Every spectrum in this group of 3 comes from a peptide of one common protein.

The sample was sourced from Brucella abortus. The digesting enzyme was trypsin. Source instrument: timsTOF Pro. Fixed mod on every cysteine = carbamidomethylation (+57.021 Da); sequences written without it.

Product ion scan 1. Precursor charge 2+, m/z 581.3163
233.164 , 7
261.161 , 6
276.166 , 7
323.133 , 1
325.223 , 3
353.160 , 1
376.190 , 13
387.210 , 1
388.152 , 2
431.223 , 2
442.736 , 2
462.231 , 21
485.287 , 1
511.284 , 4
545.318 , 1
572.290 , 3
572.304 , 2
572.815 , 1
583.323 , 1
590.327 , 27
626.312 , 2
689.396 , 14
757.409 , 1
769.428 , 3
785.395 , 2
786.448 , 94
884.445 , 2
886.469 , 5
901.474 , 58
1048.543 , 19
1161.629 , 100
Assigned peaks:
276.166	y2
462.231	y4
590.327	y5
689.396	y6
786.448	y7
901.474	y8
1048.543	y9
261.161	b2
376.190	b3
572.304	b5
886.469	b8
769.428	y7-NH3
884.445	y8-NH3
233.164	a2
1161.629	prec
325.223	int. PVK
Candidate: LFDPVKGETR, probability 99%

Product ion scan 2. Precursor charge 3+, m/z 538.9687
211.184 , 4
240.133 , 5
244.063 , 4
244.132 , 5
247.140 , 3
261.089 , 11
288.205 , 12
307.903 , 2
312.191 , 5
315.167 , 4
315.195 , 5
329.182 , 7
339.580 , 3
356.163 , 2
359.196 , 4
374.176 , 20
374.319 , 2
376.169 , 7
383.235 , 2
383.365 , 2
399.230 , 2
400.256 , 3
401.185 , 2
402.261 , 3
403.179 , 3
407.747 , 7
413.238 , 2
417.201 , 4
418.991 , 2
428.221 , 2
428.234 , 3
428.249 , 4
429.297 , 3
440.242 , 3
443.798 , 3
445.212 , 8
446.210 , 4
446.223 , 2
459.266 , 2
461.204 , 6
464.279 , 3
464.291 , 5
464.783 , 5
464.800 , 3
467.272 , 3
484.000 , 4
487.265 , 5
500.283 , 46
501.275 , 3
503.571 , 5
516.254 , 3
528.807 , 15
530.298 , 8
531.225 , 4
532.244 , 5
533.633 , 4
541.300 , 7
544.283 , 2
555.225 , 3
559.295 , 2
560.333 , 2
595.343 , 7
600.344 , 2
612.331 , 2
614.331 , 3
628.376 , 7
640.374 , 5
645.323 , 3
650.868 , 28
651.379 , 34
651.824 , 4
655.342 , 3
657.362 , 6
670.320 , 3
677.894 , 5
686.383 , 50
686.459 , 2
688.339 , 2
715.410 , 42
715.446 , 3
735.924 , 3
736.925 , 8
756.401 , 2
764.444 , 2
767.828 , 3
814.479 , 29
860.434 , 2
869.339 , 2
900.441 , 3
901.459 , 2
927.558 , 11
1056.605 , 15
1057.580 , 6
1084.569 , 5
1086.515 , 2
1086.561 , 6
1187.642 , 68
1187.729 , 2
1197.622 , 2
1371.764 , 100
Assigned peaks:
288.205	y2
500.283	y4
628.376	y5
715.410	y6
814.479	y7
407.747	y7 2+
927.558	y8
464.279	y8 2+
1056.605	y9
528.807	y9 2+
1187.642	y10
650.868	y11 2+
1371.764	y12
686.383	y12 2+
735.924	y13 2+
764.444	y14 2+
244.132	b3
315.167	b4
428.249	b5
559.295	b6
688.339	b7
399.230	y7-NH3 2+
670.320	b7-H2O
655.342	b13-H2O 2+
400.256	a5
261.089	int. ME
356.163	int. LME-H2O
374.176	int. LME
445.212	int. ALME
Candidate: SGVALMEIVSKPDLR, probability 99%

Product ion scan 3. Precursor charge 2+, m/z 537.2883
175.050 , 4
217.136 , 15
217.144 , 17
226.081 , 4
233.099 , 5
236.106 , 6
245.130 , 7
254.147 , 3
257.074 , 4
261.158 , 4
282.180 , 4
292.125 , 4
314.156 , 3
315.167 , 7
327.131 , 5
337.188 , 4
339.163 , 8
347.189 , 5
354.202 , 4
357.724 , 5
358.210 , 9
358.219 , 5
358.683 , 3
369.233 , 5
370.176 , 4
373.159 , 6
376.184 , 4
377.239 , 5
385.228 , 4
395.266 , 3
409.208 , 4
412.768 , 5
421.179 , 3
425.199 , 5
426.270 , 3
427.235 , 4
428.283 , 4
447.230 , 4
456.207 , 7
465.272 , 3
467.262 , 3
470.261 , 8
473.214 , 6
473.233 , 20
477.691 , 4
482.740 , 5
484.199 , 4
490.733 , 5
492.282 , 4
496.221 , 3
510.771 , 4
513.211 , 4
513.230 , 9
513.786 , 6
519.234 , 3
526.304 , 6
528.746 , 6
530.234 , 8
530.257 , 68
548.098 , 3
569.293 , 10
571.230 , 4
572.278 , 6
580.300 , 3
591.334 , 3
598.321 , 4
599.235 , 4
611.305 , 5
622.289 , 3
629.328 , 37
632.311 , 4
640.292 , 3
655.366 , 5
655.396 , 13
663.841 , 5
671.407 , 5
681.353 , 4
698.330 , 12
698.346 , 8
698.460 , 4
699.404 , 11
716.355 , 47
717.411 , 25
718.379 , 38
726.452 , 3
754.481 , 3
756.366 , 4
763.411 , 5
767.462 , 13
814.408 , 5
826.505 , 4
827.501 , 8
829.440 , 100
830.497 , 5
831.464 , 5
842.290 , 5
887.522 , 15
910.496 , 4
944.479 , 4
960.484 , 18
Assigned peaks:
261.158	y2
376.184	y3
473.233	y4
530.257	y5
629.328	y6
315.167	y6 2+
716.355	y7
358.683	y7 2+
829.440	y8
960.484	y9
245.130	b2
358.219	b3
456.207	y4-NH3
513.230	y5-NH3
611.305	y6-H2O
698.346	y7-H2O
427.235	b4-H2O
526.304	b5-H2O
217.136	a2
327.131	int. PDN
Candidate: IMISVGPDNK, probability 99%

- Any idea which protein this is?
  Aspartyl/glutamyl-tRNA(Asn/Gln) amidotransferase subunit B (gatB, Q57DK8).

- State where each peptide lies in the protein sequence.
  IMISVGPDNK (124-133), SGVALMEIVSKPDLR (171-185), LFDPVKGETR (273-282).

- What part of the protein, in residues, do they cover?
  The coverage comes to 35 of 500 residues, or 7%.